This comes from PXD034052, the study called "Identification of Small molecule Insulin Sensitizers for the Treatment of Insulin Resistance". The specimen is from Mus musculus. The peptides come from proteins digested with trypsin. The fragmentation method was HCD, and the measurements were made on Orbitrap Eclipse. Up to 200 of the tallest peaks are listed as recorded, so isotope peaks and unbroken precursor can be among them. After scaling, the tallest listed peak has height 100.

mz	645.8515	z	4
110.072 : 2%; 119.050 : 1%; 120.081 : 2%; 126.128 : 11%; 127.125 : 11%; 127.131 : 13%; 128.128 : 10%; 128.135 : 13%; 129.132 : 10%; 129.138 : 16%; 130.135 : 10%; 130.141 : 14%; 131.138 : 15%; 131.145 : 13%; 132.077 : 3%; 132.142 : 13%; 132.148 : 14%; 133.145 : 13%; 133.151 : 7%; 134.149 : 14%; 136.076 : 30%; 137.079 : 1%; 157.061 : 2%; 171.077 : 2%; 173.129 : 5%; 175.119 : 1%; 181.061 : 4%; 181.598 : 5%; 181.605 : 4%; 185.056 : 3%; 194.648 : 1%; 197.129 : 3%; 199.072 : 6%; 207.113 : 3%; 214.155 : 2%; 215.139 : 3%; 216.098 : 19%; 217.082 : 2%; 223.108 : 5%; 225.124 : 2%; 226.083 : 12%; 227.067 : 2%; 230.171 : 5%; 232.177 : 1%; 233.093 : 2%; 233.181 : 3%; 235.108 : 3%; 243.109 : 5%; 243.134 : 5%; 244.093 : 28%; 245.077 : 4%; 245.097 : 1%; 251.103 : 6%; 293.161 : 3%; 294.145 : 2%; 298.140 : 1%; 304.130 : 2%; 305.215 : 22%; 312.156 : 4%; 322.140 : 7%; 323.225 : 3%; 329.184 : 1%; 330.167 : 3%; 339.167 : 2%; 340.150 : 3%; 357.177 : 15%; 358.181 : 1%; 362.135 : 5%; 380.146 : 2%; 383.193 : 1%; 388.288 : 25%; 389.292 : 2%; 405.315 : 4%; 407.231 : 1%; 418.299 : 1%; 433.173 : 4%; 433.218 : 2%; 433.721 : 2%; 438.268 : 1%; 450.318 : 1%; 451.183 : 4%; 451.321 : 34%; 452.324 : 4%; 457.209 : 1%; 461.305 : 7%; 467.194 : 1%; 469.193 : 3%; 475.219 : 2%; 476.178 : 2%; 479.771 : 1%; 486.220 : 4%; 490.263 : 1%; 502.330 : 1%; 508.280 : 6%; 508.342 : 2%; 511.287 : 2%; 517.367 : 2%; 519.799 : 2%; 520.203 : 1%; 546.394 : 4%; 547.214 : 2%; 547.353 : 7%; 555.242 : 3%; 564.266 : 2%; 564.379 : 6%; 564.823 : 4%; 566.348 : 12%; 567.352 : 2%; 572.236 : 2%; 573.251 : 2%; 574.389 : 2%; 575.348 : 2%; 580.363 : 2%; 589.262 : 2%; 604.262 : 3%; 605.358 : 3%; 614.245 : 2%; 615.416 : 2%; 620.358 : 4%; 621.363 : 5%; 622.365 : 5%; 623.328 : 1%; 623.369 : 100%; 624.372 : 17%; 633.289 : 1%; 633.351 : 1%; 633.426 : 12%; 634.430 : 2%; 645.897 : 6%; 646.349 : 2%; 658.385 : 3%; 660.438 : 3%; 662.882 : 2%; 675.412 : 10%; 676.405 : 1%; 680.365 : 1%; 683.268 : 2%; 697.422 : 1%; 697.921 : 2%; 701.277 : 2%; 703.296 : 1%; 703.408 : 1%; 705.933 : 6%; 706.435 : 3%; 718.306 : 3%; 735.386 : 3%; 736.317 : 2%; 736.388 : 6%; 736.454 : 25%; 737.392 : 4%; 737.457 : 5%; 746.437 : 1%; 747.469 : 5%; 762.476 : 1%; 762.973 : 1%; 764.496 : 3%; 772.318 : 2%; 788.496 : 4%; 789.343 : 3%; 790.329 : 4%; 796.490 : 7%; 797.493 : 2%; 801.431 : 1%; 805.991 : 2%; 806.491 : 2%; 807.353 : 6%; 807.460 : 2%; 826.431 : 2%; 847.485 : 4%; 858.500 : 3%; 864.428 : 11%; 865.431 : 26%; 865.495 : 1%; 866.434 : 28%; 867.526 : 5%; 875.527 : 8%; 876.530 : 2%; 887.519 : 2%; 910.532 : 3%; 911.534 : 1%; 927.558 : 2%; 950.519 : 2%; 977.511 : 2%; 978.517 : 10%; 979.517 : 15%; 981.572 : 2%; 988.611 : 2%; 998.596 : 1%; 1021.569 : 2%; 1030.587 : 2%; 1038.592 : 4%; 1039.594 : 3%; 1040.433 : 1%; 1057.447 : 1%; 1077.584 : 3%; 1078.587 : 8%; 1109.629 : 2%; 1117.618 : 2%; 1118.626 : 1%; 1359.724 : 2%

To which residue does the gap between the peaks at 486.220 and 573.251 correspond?
The gap amounts to 87.031; the matching residue is serine (S) at residue mass 87.032.

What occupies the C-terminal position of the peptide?
Lysine [K].

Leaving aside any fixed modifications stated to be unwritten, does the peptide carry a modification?
Yes, namely a TMTpro tag on K11 and a TMTpro tag on K17.

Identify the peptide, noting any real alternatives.
- NELESYAYSLK(tmtpro)NQIGDK(tmtpro)	99%

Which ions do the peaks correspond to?
451.321 y1, 566.348 y2, 623.369 y3, 736.454 y4, 705.933 y7++, 762.476 y8++, 805.991 y9++, 887.519 y10++, 244.093 b2, 357.177 b3, 486.220 b4, 573.251 b5, 736.317 b6, 807.353 b7, 1057.447 b9, 979.517 b14++, 605.358 y3-H2O, 847.485 y5-NH3, 697.422 y7-NH3++, 226.083 b2-H2O, 227.067 b2-NH3, 339.167 b3-H2O, 340.150 b3-NH3, 469.193 b4-NH3, 555.242 b5-H2O, 718.306 b6-H2O, 789.343 b7-H2O, 790.329 b7-NH3, 216.098 a2, 329.184 a3, 199.072 int ES-H2O, 207.113 int YA-CO, 215.139 int EL-CO, 217.082 int ES, 223.108 int SY-CO, 225.124 int EL-H2O, 233.093 int SY-H2O, 235.108 int YA, 243.109 int NQ, 243.134 int EL, 251.103 int SY, 304.130 int SYA-H2O, 312.156 int LES-H2O, 322.140 int SYA, 330.167 int LES, 362.135 int ESY-H2O, 380.146 int ESY, 451.183 int ESYA, 546.394 int LK(tmtpro), 547.353 int K(tmtpro)N, 615.416 int SLK(tmtpro)-H2O, 633.426 int SLK(tmtpro), 660.438 int LK(tmtpro)N, 675.412 int K(tmtpro)NQ, 747.469 int SLK(tmtpro)N, 788.496 int LK(tmtpro)NQ, 796.490 int YSLK(tmtpro), 136.076 imm(Y), 305.215 tag ion, 126.128 reporter ion, 127.125 reporter ion, 127.131 reporter ion, 128.128 reporter ion, 128.135 reporter ion, 129.132 reporter ion, 129.138 reporter ion, 130.135 reporter ion, 130.141 reporter ion, 131.138 reporter ion, 131.145 reporter ion, 132.142 reporter ion, 132.148 reporter ion, 133.145 reporter ion, 133.151 reporter ion, 134.149 reporter ion, 137.079 imm(Y) M+1, 245.097 b2 M+1, 358.181 b3 M+1, 452.324 y1 M+1, 567.352 y2 M+1, 624.372 y3 M+1, 634.430 int SLK(tmtpro) M+1, 697.921 y7-NH3++ M+1, 706.435 y7++ M+1, 737.457 y4 M+1, 762.973 y8++ M+1, 797.493 int YSLK(tmtpro) M+1, 806.491 y9++ M+1